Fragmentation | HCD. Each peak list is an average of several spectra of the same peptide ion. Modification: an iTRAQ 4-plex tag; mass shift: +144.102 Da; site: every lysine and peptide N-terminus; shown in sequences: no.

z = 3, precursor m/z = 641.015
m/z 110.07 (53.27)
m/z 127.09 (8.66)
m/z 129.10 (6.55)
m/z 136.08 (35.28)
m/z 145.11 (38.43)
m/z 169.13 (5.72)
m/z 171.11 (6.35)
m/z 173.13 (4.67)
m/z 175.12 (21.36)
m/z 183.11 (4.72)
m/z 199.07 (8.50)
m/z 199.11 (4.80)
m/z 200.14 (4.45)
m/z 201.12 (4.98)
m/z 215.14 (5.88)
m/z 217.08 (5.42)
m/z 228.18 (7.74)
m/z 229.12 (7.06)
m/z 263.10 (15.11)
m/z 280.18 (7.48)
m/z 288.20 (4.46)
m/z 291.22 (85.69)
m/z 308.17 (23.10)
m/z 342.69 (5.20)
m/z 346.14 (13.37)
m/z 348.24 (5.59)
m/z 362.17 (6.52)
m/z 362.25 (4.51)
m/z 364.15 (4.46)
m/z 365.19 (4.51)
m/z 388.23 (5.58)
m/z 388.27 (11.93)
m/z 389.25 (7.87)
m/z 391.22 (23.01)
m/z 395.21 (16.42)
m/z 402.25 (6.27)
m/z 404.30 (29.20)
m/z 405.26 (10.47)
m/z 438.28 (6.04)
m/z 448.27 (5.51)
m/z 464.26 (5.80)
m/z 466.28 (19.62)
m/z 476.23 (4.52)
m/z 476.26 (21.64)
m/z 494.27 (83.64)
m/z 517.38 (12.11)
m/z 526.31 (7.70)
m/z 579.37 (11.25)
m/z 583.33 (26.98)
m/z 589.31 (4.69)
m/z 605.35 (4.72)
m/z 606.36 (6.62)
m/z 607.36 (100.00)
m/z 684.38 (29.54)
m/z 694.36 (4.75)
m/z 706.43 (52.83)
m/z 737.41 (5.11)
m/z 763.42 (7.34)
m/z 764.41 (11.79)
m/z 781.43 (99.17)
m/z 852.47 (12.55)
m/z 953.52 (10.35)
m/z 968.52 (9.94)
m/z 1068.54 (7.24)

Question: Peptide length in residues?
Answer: Number of residues: 16.

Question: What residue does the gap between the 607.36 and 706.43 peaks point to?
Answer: It works out to 99.07, which fits valine (V) (residue mass 99.07).

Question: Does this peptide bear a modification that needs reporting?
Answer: No modifications to list.

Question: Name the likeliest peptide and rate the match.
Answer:
1. YSVIVFDTAPTGHTLR	99%

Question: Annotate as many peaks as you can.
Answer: 175.12: y1, 288.20: y2, 389.25: y3, 526.31: y4, 583.33: y5, 684.38: y6, 342.69: y6++, 781.43: y7, 391.22: y7++, 852.47: y8, 953.52: y9, 1068.54: y10, 308.17: b1, 395.21: b2, 494.27: b3, 607.36: b4, 706.43: b5, 968.52: b7, 763.42: y7-H2O, 764.41: y7-NH3, 476.26: b3-H2O, 280.18: a1, 466.28: a3, 579.37: a4, 171.11: internal PT-CO, 199.07: internal DT-H2O, 199.11: internal PT, 215.14: internal TL, 217.08: internal DT, 263.10: internal FD, 346.14: internal FDT-H2O, 362.17: internal VFD, 364.15: internal FDT, 110.07: Imm-H, 136.08: Imm-Y, 145.11: whole tag

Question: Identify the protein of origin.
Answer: ATPase ASNA1 homolog (PFD0725c, Q8I1T8), residues 156 to 171.

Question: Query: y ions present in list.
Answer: y1, y2, y3, y4, y5, y6, y7, y8, y9 and y10.